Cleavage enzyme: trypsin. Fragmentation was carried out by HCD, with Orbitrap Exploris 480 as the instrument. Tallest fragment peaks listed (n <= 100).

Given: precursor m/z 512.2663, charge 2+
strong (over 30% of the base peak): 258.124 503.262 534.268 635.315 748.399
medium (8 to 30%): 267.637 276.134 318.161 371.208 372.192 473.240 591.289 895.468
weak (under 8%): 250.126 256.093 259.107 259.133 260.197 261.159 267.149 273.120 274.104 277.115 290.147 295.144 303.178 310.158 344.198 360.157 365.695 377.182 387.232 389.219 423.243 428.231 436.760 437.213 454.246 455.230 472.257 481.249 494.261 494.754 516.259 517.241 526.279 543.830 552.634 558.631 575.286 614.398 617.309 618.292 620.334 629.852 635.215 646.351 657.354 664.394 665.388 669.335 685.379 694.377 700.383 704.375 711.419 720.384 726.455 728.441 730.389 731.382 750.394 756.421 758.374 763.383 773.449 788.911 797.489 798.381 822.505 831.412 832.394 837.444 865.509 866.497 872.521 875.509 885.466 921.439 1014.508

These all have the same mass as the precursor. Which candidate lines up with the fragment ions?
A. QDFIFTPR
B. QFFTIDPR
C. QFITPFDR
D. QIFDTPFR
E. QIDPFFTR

Selected: C, QFITPFDR. How many b and y ions does each candidate match? 1 for A, 3 for B, 10 for C, 4 for D and 2 for E.

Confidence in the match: 99%
Peak identities: [(258.12, "b2-H2O"), (259.11, "b2-NH3"), (261.16, "int. FI"), (267.64, "y4++"), (273.12, "y2-NH3"), (276.13, "b2"), (290.15, "y2"), (318.16, "y5++"), (360.16, "int. PFD"), (365.70, "y6-H2O++"), (371.21, "b3-H2O"), (372.19, "b3-NH3"), (389.22, "b3"), (437.21, "y3"), (472.26, "b4-H2O"), (473.24, "b4-NH3"), (503.26, "parent-H2O++"), (516.26, "y4-H2O"), (517.24, "y4-NH3"), (534.27, "y4"), (617.31, "y5-H2O"), (618.29, "y5-NH3"), (635.32, "y5"), (730.39, "y6-H2O"), (748.40, "y6"), (831.41, "b7-H2O"), (832.39, "b7-NH3"), (895.47, "y7")]